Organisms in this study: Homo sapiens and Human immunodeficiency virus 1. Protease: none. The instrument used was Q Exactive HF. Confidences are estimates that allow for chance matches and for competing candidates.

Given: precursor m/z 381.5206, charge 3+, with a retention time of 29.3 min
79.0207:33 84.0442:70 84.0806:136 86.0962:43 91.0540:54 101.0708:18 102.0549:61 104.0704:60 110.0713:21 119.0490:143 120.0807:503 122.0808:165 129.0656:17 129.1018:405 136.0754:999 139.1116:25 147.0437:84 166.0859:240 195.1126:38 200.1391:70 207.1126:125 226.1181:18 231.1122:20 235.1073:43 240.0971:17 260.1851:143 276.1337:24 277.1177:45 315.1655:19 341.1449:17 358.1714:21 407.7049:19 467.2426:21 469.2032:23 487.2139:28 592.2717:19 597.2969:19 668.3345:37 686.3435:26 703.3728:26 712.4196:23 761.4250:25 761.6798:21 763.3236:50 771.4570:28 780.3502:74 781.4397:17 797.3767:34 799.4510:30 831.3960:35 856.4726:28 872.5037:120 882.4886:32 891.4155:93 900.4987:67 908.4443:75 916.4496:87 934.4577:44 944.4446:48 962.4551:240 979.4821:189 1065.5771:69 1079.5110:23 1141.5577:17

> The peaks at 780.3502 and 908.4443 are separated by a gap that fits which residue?
Gap of 128.0941 observed, consistent with residue mass 128.0950 for lysine (K).

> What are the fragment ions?
m/z 166.0859: y1 +F
m/z 780.3502: y6
m/z 908.4443: y7 +K
m/z 979.4821: y8 +A
m/z 235.1073: b2 +YA
m/z 592.2717: b5 +KDN
m/z 276.1337: y2-H2O
m/z 277.1177: y2-NH3
m/z 763.3236: y6-NH3
m/z 891.4155: y7-NH3
m/z 962.4551: y8-NH3
m/z 831.3960: b7-H2O
m/z 207.1126: a2
m/z 200.1391: int. AK
m/z 315.1655: int. AKD
m/z 358.1714: int. KDN
m/z 487.2139: int. DNKE
m/z 84.0442: Imm-E-H2O
m/z 84.0806: Imm-K-NH3
m/z 101.0708: Imm-Q
m/z 102.0549: Imm-E
m/z 120.0807: Imm-F
m/z 136.0754: Imm-Y

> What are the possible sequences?
1) YAKDNKEQF, 99%

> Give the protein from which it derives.
RWD domain-containing protein 4 (RWDD4, Q6NW29, Homo sapiens), residues 103 to 111.

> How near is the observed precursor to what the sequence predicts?
The calculated m/z comes out at 381.5207, for an error of -0.4 ppm.

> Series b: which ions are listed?
b2 and b5.

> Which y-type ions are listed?
y1, y6, y7 and y8.